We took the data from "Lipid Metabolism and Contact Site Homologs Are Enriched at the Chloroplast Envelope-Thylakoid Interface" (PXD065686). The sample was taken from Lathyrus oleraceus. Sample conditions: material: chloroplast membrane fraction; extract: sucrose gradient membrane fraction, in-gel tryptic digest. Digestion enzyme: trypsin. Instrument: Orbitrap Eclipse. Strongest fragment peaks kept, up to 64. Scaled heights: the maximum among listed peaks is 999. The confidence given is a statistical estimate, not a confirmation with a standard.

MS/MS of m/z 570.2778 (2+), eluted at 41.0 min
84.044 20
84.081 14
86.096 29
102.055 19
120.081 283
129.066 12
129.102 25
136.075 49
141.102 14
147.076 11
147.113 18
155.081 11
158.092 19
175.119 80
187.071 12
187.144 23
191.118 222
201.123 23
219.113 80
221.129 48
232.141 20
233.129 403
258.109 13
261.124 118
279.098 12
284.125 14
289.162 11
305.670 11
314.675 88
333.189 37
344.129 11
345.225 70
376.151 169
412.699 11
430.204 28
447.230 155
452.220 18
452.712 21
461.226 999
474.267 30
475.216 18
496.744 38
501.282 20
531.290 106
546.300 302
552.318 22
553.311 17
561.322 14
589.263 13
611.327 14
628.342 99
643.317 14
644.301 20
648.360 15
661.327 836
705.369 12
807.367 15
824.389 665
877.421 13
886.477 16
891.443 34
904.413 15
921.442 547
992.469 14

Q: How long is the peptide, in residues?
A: 10 amino acid residues.

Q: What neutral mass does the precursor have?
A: A neutral mass of 1138.541 Da follows from (m/z − 1.00728) × 2.

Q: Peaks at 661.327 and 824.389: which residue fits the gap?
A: They sit 163.062 apart, and that matches tyrosine (Y) (residue mass 163.063).

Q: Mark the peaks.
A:
m/z 175.119: y1 +R
m/z 232.141: y2 +G
m/z 333.189: y3 +T
m/z 447.230: y4 +N
m/z 546.300: y5 +V
m/z 661.327: y6 +D
m/z 824.389: y7 +Y
m/z 412.699: y7²⁺
m/z 921.442: y8 +P
m/z 461.226: y8²⁺
m/z 496.744: y9²⁺ +A
m/z 219.113: b2 +FA
m/z 807.367: b7
m/z 158.092: y1-NH3
m/z 430.204: y4-NH3
m/z 643.317: y6-H2O
m/z 644.301: y6-NH3
m/z 904.413: y8-NH3
m/z 452.220: y8-H2O²⁺
m/z 452.712: y8-NH3²⁺
m/z 191.118: a2
m/z 233.129: internal PY-CO
m/z 261.124: internal PY
m/z 279.098: internal YD
m/z 376.151: internal PYD
m/z 475.216: internal PYDV
m/z 589.263: internal PYDVN
m/z 120.081: imm. F
m/z 136.075: imm. Y

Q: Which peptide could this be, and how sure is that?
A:
- FAPYDVNTGR | 0.99